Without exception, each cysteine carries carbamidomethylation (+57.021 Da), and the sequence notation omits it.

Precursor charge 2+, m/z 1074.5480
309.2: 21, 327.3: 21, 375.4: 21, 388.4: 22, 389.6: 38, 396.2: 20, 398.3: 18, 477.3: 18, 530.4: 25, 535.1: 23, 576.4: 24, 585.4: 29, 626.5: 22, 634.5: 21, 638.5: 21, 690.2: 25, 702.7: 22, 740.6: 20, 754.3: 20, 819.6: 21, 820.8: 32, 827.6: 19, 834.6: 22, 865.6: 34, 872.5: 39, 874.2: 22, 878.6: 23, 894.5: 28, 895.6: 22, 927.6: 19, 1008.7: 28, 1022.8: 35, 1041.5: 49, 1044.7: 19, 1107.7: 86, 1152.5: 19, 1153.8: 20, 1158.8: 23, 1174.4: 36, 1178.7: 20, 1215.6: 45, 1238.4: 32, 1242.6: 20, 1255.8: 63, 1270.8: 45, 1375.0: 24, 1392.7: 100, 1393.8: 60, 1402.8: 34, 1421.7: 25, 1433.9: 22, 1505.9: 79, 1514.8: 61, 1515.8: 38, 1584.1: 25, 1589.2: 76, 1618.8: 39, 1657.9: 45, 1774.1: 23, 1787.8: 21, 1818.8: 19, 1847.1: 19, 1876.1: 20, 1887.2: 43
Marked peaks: 375.4 y3 | 634.5 y5 | 878.6 y7 | 1041.5 y8 | 1255.8 y10 | 1392.7 y11 | 1505.9 y12 | 1618.8 y13 | 530.4 b5 | 1008.7 b9 | 1107.7 b10 | 1270.8 b11 | 1514.8 b13 | 1774.1 b15 | 1887.2 b16 | 626.5 b6-NH3 | 1657.9 b14-NH3 | 865.6 a8 | 1393.8 y11 M+1 | 1515.8 b13 M+1
Peptide candidates:
1. NTSQVLLHDVYMLCVLDK | almost certain, 99%
Calculated mass: 2147.0755 Da; Explained intensity: 45%; Source protein: UTP4 small subunit processome component (UTP4, A0A8V0XWI9); Protein positions: 587-604; Species: Gallus gallus; Precursor neutral mass: 2147.081 Da

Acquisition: Sampled organism(s): Gallus gallus. The study uses SILAC-based quantitative proteomics to characterise the protein composition of the mitotic chromosome scaffold in chicken cells. Heavy-labelled (Arg10/Lys8) and light samples are mixed and measured together, so each run holds several conditions. Proteins were subjected to digestion with trypsin. Data acquired on LTQ Orbitrap Velos. MS2 resolution: low (0.5 m/z tolerance).